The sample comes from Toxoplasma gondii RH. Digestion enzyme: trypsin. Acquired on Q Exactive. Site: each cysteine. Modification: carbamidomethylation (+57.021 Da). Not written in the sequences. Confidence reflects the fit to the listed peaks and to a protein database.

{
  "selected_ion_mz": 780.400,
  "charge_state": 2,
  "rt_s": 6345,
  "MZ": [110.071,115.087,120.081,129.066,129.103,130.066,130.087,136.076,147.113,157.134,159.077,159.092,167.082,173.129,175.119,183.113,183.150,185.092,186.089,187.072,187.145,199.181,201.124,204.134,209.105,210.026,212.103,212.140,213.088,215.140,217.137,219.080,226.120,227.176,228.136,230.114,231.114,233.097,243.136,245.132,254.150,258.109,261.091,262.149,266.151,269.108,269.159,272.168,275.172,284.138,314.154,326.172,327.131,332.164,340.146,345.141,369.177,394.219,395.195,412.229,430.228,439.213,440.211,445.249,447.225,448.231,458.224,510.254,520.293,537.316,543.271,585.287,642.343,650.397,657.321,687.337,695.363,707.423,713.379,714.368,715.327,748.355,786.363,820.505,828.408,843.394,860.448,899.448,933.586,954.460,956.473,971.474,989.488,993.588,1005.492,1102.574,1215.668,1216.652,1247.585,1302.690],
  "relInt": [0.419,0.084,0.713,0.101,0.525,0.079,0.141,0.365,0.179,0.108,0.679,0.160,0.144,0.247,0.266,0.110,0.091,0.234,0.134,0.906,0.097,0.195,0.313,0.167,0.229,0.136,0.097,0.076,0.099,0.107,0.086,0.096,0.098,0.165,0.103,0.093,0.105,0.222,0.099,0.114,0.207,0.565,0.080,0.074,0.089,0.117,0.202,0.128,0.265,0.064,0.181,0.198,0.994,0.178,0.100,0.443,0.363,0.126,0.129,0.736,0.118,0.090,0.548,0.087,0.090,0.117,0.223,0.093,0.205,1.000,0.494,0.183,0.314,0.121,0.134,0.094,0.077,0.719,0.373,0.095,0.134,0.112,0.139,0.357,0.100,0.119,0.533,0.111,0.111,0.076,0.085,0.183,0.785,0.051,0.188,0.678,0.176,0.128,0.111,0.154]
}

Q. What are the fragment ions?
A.
147.113  y1
204.134  y2
275.172  y3
412.229  y4
543.271  y5
642.343  y6
713.379  y7
860.448  y8
989.488  y9
1102.574  y10
1215.668  y11
1302.690  y12
187.072  b2
258.109  b3
345.141  b4
458.224  b5
129.103  y1-18
130.087  y1-17
394.219  y4-18
971.474  y9-18
714.368  y14-17^2
327.131  b4-18
440.211  b5-18
159.077  a2
230.114  a3
430.228  a5
129.066  internal-AG
173.129  internal-SL-28
183.113  internal-SL-18
199.181  internal-LI-28
201.124  internal-SL
209.105  internal-HA
215.140  internal-IE-28
227.176  internal-LI
243.136  internal-IE
269.108  internal-MH
340.146  internal-MHA
439.213  internal-AVMH
447.225  internal-EFAV
110.071  imm H
120.081  imm F

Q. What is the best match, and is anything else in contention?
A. DAASLIEFAVMHAGK
Est. probability: 99%